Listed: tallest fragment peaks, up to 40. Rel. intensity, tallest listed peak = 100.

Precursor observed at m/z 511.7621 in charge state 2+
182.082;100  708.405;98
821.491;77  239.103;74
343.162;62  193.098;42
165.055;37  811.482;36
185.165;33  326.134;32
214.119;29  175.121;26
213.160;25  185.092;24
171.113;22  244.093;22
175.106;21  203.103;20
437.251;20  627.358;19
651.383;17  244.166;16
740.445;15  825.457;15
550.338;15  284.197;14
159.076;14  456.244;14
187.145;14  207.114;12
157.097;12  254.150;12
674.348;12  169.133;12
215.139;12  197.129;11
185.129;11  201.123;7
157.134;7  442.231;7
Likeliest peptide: VNEVLAASGY (0.99)
Precursor mass error: +1.6 ppm | Share of listed intensity explained: 31% | Backbone bonds with an ion: 6 of 9 | Measured neutral mass: 1021.510 Da
Peaks accounted for:
m/z 182.082: y1
m/z 239.103: y2
m/z 326.134: y3
m/z 214.119: b2
m/z 343.162: b3
m/z 442.231: b4
m/z 284.197: internal VLA
m/z 456.244: internal NEVL
Looks chimeric with: TTLGTIYVR, charge 2, m/z 512.30; its peaks: y1 175.121, b2 203.103, y3 437.251, y4 550.338, y5 651.383, y6 708.405, y7 821.491

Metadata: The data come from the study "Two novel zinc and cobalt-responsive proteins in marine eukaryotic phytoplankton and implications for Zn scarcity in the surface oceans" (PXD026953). Recorded for this sample: organism: Thalassiosira pseudonana; strain: CCMP1335; material: whole cells; treatment: cobalt added (no zinc); time: log phase; medium: EDTA-buffered trace metal seawater medium. enzyme=trypsin. The experiment used Q Exactive as its mass spectrometer.